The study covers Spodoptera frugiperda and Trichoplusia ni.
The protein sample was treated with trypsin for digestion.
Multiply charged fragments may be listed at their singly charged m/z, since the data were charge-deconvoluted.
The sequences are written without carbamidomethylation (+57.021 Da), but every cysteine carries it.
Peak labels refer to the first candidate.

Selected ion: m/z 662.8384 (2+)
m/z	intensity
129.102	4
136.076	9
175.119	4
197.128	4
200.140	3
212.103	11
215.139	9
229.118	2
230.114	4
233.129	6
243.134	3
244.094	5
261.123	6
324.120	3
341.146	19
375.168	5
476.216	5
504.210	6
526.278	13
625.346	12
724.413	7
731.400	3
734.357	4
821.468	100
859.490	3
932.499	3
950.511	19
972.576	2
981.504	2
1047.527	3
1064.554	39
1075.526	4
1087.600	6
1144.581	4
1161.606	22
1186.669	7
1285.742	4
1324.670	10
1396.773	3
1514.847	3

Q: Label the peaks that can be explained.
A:
y7: 821.468
y9: 1064.554
y10: 1161.606
int. PNE: 341.146
y8: 950.511
y4: 526.278
y5: 625.346
int. PN: 212.103
p: 1324.670
Y immonium: 136.076
y6: 724.413
b4: 504.210
a2: 233.129
b2: 261.123
b3: 375.168
a4: 476.216
int. NE: 244.094
y10-NH3: 1144.581
y1: 175.119
int. PV: 197.128
y9-NH3: 1047.527
y8-H2O: 932.499

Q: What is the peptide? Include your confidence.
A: YPNEPVVGFFR - confident

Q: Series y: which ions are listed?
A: y1, y4, y5, y6, y7, y8, y9 and y10.

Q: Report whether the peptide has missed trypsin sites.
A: There are none.

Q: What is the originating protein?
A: unspecific monooxygenase (LOC113500158, A0A7E5W7L0, Trichoplusia ni), residues 63 to 73; the same sequence is also encoded elsewhere (other genes: 1).

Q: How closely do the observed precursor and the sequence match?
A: Taking 662.8379 as the calculated m/z, the error equals +0.8 ppm.